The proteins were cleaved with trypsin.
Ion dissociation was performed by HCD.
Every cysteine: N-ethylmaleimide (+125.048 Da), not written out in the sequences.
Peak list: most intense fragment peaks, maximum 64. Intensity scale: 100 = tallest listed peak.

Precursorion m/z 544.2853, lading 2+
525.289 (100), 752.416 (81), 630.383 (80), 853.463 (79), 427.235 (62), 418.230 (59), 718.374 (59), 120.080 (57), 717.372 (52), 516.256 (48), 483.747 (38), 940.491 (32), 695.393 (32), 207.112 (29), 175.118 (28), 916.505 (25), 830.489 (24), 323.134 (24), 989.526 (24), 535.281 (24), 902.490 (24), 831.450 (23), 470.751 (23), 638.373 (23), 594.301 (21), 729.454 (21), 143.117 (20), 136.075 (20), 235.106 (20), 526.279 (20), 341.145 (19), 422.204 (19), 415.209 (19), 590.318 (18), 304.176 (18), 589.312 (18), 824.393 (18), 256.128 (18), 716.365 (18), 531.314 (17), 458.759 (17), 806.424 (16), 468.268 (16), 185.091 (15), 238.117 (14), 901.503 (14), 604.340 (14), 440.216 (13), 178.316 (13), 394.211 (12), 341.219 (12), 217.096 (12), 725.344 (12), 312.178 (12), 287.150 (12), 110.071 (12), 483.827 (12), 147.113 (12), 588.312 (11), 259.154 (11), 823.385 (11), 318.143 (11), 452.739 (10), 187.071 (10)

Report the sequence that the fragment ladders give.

Precursor m/z 544.2853, charge 2+, neutral mass 1086.556 Da.

Starting from water plus a proton (19.018), the y series reads from the C-terminus:
y1 175.118: +156.100 = R
y2 312.178: +137.060 = H
y 468.268: +156.090 = tentatively R, or G + V, order unknown
y 525.289: +57.021 = G
y 638.373: +113.084 = L/I
y 695.393: +57.020 = G
y 752.416: +57.023 = G
y 853.463: +101.047 = T
y 940.491: +87.028 = S
Whole peptide (MH+) minus the last y ion: 147.07 = F

Result: FSTGGLG<gap 156.090>HR, incomplete where a mass is shown. I and L are not distinguished.

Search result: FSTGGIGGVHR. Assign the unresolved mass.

156.090 = GV (calculated 156.090)
Peptide mass: 1086.557 Da (calculated).

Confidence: secure
Fragment assignments:
- immonium H, 110.07
- immonium F, 120.08
- y(1), 175.12
- a(2), 207.11
- b(2)-H2O, 217.10
- b(2), 235.11
- y(2), 312.18
- b(3)-H2O, 318.14
- y(9)-H2O++, 418.23
- y(9)++, 427.24
- y(4), 468.27
- y(10)++, 470.75
- y(5), 525.29
- precursor-H2O++, 535.28
- y(6), 638.37
- y(7), 695.39
- y(8), 752.42
- y(9), 853.46
- y(10), 940.49